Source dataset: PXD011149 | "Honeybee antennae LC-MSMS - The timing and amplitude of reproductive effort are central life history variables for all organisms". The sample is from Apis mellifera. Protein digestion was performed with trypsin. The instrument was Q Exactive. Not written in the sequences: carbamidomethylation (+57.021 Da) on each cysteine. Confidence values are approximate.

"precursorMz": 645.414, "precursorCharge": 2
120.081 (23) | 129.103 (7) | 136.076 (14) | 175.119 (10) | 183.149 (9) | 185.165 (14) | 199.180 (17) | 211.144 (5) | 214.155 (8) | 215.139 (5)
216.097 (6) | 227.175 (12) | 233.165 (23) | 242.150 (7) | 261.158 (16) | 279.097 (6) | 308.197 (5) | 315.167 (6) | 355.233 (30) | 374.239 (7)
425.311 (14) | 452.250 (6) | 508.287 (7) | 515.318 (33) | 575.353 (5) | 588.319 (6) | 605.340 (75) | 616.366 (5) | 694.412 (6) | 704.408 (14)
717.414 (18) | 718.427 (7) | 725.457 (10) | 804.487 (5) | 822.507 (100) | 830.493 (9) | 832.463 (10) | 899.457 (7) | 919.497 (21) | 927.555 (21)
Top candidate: IIQIPPLPGLTK (probable, 90%)
Modifications: none | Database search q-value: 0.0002 | Neutral mass: 1288.813 Da | Order not shown by the fragments: P6-L7, P8-K12
Matched peaks: y8 at 822.507, y5 at 515.318, b3 at 355.233, a2 at 199.180, b2 at 227.175, y7 at 725.457, y1-H2O at 129.103, internal IPP at 308.197, internal PPLPGL at 575.353
Likely interfering peptide: FLTPITLELGGK/2 at m/z 644.88, with b2 at 261.158, y4 at 374.239, y6 at 616.366, y7 at 717.414, y8 at 830.493, y9 at 927.555